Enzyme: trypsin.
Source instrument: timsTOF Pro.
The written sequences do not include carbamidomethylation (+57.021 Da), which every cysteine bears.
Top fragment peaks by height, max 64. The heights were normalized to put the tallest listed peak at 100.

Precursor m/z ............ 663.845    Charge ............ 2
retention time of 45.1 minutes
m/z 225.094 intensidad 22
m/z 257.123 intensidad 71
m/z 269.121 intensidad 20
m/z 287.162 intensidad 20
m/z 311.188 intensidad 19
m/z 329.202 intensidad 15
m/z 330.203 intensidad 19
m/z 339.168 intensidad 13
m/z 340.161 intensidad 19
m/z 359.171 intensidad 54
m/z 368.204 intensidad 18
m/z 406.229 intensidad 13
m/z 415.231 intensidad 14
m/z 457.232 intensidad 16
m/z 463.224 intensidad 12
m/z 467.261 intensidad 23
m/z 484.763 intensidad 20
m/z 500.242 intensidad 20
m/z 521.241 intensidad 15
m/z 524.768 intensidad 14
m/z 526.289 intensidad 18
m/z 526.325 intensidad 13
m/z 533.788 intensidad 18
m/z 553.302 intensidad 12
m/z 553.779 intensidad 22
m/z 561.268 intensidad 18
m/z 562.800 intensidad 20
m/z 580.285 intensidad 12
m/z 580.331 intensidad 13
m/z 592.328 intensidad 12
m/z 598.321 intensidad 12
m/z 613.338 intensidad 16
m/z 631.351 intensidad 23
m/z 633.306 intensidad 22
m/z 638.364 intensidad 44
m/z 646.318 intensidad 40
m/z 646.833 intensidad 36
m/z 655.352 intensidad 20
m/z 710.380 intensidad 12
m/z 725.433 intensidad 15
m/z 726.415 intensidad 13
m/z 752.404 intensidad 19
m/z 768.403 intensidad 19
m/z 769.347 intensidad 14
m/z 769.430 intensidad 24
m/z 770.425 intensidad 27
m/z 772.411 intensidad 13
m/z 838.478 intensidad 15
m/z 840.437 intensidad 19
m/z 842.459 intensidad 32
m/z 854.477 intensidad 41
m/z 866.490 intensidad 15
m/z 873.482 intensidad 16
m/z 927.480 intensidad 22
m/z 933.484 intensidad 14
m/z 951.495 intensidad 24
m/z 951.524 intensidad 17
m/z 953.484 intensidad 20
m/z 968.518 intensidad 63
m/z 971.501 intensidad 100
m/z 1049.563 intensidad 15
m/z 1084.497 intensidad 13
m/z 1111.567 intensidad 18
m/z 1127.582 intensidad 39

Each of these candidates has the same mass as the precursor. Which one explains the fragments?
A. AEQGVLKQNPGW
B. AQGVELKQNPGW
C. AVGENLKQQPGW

Answer: B (AQGVELKQNPGW).

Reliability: 99%
Peaks accounted for: 359.171: y3, 842.459: y7, 971.501: y8, 1127.582: y10, 257.123: b3, 598.321: b6, 726.415: b7, 854.477: b8, 968.518: b9, 484.763: b9^2, 953.484: y8-18, 339.168: b4-17, 951.495: b9-17, 524.768: b10-17^2, 340.161: internal QNP